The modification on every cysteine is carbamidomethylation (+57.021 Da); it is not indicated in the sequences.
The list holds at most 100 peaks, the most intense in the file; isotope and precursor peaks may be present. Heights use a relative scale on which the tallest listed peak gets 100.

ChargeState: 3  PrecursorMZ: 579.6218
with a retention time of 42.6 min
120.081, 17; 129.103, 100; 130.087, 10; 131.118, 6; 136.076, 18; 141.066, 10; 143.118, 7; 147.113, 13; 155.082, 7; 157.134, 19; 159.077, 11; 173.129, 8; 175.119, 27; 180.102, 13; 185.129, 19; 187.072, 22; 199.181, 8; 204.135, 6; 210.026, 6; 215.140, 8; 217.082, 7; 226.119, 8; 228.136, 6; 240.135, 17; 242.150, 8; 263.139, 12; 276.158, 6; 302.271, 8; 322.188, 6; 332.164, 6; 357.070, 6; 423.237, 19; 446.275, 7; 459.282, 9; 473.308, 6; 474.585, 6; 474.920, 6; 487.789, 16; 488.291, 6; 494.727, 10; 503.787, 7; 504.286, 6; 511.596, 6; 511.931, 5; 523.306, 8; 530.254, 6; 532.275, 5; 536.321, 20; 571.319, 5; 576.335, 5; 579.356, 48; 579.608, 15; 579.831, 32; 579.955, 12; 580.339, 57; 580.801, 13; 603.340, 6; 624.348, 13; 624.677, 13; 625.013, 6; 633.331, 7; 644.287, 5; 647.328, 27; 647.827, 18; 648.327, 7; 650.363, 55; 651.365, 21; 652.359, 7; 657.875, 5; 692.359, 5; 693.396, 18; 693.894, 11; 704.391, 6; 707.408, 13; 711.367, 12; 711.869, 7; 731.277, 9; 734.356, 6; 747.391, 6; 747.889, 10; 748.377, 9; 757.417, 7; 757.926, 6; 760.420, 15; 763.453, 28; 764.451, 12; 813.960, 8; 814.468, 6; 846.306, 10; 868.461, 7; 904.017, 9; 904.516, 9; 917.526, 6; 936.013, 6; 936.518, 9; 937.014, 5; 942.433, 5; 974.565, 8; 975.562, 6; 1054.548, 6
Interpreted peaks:
  175.119 y1 +R
  322.188 y2 +F
  423.237 y3 +T
  536.321 y4 +L
  650.363 y5 +N
  763.453 y6 +L
  446.275 y7++ +K
  503.787 y8++ +D
  647.328 y11++ +GDD
  711.367 y12++ +K
  474.585 y12+++
  187.072 b2 +AD
  731.277 b7
  846.306 b8 +D
  633.331 y5-NH3
  159.077 a2
  120.081 F immonium
  474.920 y12+++ isotope
  504.286 y8++ isotope
  647.827 y11++ isotope
  648.327 y11++ 2nd isotope
  651.365 y5 isotope
  711.869 y12++ isotope
  764.451 y6 isotope
Candidate: ADEKGDDDKLNLTFR
Estimated probability: 0.99
Modifications: none
Molecular formula: C73H117N21O28
Calculated mass: 1735.8377 Da
Matched intensity: 30%
Cleavages seen: 11 of 14
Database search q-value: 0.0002
Protein: Phosphatidylinositol-4-phosphate 5-kinase its3 (Esi_0101_0065, D7FGS6)
Precursor neutral mass: 1735.844 Da
Order not fixed by the main ion series: A1-D2, G5-D7
Apparently also in the isolation window: IAGPISFPTKK, charge 2, m/z 579.85; its peaks: y1 147.113, b2 185.129, b3 242.150, y4 473.308, y6 707.408, y9 974.565

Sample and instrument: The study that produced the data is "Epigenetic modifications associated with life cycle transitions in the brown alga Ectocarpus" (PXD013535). Sample: Ectocarpus siliculosus. Sample conditions: strain: Ec32; material: histones from isolated nuclei; extract: acid-extracted histones, SDS-PAGE gel band, protease digest. Enzymatic digestion was performed using trypsin. Instrument used: Q Exactive HF-X. Fragmentation used: HCD.